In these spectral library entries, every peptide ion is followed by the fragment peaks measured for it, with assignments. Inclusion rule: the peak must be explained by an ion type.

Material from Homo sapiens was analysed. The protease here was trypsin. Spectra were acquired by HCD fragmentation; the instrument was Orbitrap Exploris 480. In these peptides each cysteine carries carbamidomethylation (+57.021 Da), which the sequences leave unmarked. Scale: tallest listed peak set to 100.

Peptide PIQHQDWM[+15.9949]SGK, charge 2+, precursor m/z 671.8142
	101.071[24] imm Q
	110.071[13] imm H
	129.102[26] y1-H2O
	130.086[9] y1-NH3
	147.113[17] y1
	183.149[100] a2
	186.124[7] y2-H2O
	204.134[26] y2
	211.144[41] b2
	242.150[5] internal IQ
	266.125[12] internal QH
	291.166[40] y3
	339.203[41] b3
	374.203[10] y4-CH4SO
	381.152[6] internal HQD
	438.202[9] y4
	448.267[10] a4
	470.717[7] y8-CH4SO++
	476.262[12] b4
	502.716[15] y8++
	557.740[27] y9-H2O++
	558.235[34] y9-NH3++
	560.283[17] y5-CH4SO
	566.746[7] y9++
	591.288[9] y10-CH4SO++
	604.320[10] b5
	623.288[13] y10++
	624.281[24] y5
	639.815[65] parent-CH4SO++
	662.808[6] parent-H2O++
	663.305[9] parent-NH3++
	675.310[14] y6-CH4SO
	719.348[25] b6
	739.308[21] y6
	803.368[20] y7-CH4SO
	849.355[5] y7-H2O
	850.341[10] y7-NH3
	867.366[28] y7
	877.433[6] a7
	905.428[12] b7
	940.427[39] y8-CH4SO
	986.412[6] y8-H2O
	988.466[6] b8-CH4SO
	1004.425[45] y8
	1068.485[15] y9-CH4SO
	1114.476[7] y9-H2O
	1115.461[16] y9-NH3
	1132.487[15] y9
Reliability: near certain

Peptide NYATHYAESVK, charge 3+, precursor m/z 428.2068
	110.071[33] imm H
	129.102[100] y1-H2O
	130.086[47] y1-NH3
	136.076[98] imm Y
	147.113[73] y1
	246.181[14] y2
	250.119[50] a2
	333.214[12] y3
	417.212[56] y7++
	462.256[11] y4
	467.735[61] y8++
	494.249[12] y9-H2O++
	503.253[48] y9++
	533.293[28] y5
	696.355[59] y6
	833.413[14] y7
Reliability: near certain